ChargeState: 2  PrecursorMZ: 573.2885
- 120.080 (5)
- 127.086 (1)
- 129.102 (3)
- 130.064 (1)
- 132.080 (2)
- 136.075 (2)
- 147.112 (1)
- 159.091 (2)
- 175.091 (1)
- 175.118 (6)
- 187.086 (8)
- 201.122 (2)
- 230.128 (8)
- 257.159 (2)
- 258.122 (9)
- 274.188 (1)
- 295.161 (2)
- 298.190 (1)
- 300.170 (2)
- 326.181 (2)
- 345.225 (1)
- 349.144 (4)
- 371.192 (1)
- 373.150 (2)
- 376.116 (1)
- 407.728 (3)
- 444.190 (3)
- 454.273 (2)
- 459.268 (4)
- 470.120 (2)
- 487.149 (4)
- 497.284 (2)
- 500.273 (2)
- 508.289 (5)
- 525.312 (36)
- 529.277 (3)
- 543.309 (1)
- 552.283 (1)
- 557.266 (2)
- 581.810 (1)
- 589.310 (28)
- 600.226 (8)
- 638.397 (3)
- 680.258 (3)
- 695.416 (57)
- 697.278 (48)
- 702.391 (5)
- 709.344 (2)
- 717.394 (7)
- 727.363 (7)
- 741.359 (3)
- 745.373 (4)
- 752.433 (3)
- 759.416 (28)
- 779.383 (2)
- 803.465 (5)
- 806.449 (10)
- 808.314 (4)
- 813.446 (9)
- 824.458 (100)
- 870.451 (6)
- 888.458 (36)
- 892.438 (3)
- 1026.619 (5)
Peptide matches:
  AWEGLPM(+15.99)AVR (firm, 99%)
Mass error: -6.5 ppm; Cleavages seen: 7 of 9; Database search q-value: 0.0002; Observed mass: 1144.562 Da
Peak assignments:
- 120.080 (5) "n/a"
- 127.086 (1) "n/a"
- 129.102 (3) "n/a"
- 130.064 (1) "n/a"
- 132.080 (2) "n/a"
- 136.075 (2) "n/a"
- 147.112 (1) "n/a"
- 159.091 (2) "W immonium"
- 175.091 (1) "n/a"
- 175.118 (6) "y1"
- 187.086 (8) "n/a"
- 201.122 (2) "n/a"
- 230.128 (8) "a2"
- 257.159 (2) "y2-NH3"
- 258.122 (9) "b2"
- 274.188 (1) "y2"
- 295.161 (2) "y5++"
- 298.190 (1) "n/a"
- 300.170 (2) "n/a"
- 326.181 (2) "n/a"
- 345.225 (1) "y3"
- 349.144 (4) "n/a"
- 371.192 (1) "n/a"
- 373.150 (2) "int WEG"
- 376.116 (1) "n/a"
- 407.728 (3) "n/a"
- 444.190 (3) "b4"
- 454.273 (2) "n/a"
- 459.268 (4) "n/a"
- 470.120 (2) "n/a"
- 487.149 (4) "n/a"
- 497.284 (2) "n/a"
- 500.273 (2) "n/a"
- 508.289 (5) "n/a"
- 525.312 (36) "y5-CH4SO"
- 529.277 (3) "a5"
- 543.309 (1) "n/a"
- 552.283 (1) "n/a"
- 557.266 (2) "b5"
- 581.810 (1) "n/a"
- 589.310 (28) "y5"
- 600.226 (8) "n/a"
- 638.397 (3) "y6-CH4SO"
- 680.258 (3) "n/a"
- 695.416 (57) "y7-CH4SO"
- 697.278 (48) "n/a"
- 702.391 (5) "y6"
- 709.344 (2) "n/a"
- 717.394 (7) "n/a"
- 727.363 (7) "n/a"
- 741.359 (3) "n/a"
- 745.373 (4) "n/a"
- 752.433 (3) "n/a"
- 759.416 (28) "y7"
- 779.383 (2) "n/a"
- 803.465 (5) "n/a"
- 806.449 (10) "n/a"
- 808.314 (4) "n/a"
- 813.446 (9) "n/a"
- 824.458 (100) "y8-CH4SO"
- 870.451 (6) "y8-H2O"
- 888.458 (36) "y8"
- 892.438 (3) "n/a"
- 1026.619 (5) "n/a"

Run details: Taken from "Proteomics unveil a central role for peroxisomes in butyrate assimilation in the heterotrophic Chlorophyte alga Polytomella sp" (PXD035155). This sample is of Polytomella sp. SAG 198.80 origin. Proteolytic enzyme: trypsin. Acquisition instrument: Q Exactive HF.